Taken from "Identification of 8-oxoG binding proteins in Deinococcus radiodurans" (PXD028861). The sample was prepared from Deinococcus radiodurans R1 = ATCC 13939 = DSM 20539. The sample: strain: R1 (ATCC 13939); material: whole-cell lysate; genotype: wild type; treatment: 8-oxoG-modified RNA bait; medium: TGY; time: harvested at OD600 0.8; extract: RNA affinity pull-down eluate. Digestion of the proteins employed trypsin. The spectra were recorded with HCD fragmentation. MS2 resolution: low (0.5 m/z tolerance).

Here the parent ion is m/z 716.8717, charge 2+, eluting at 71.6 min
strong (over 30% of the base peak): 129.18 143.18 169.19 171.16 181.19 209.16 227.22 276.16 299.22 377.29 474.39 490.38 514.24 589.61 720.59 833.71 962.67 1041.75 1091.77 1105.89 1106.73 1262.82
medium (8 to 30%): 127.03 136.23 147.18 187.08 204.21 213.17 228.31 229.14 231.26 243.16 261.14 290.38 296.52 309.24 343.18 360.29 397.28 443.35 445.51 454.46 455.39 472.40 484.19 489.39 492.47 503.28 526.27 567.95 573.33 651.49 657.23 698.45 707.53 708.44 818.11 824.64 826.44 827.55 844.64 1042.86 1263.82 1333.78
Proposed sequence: VAGNEELMVLTEK (prob. 99%)
Calculated mass: 1431.7279 Da; Bonds covered: 11 of 12; Protein: DNA gyrase subunit A (gyrA, Q9RT53); Protein's organism: Deinococcus radiodurans; Neutral mass: 1431.729 Da; Residues the ladder does not order: G3-N4
Explained peaks:
ion	m/z
y1-H2O	129.18
a2	143.18
y1	147.18
b2	171.16
y2	276.16
y3-NH3	360.29
y3	377.29
a5	443.35
b5-NH3	454.46
y4-H2O	472.40
y4	490.38
y5	589.61
y6	720.59
b8-H2O	826.44
b8-NH3	827.55
y7	833.71
b8	844.64
y8	962.67
y9	1091.77
y11	1262.82
y11 iso1	1263.82
y12	1333.78